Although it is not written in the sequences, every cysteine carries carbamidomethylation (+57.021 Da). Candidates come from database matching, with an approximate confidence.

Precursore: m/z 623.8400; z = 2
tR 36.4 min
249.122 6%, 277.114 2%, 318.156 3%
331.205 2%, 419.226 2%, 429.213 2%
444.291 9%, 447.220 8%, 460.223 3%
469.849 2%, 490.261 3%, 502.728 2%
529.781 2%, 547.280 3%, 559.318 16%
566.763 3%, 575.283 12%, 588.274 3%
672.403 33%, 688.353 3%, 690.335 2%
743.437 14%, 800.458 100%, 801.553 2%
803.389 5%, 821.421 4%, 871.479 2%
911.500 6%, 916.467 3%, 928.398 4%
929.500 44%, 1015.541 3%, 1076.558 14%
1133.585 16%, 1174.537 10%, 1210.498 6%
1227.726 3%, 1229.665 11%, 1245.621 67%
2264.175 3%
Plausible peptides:
  LGFEGALDLVGR: 0.99
Chemical formula: C56H91N15O17 | Bonds covered: 10 of 11 | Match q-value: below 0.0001 | Organism: Periconia digitata
Peaks accounted for: 331.205 y3, 419.226 a4, 429.213 b4-H2O, 444.291 y4, 447.220 b4, 529.781 y10-H2O++, 559.318 y5, 575.283 b6, 672.403 y6, 688.353 b7, 743.437 y7, 800.458 y8, 803.389 b8, 911.500 y9-H2O, 916.467 b9, 929.500 y9, 1015.541 b10, 1076.558 y10, 1133.585 y11

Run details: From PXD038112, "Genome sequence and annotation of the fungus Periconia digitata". The analysed material came from Periconia digitata. Experimental condition: strain: Y3 (CNCM I-4278); material: mycelium. The proteins underwent trypsin digestion. Instrument of acquisition: timsTOF Pro.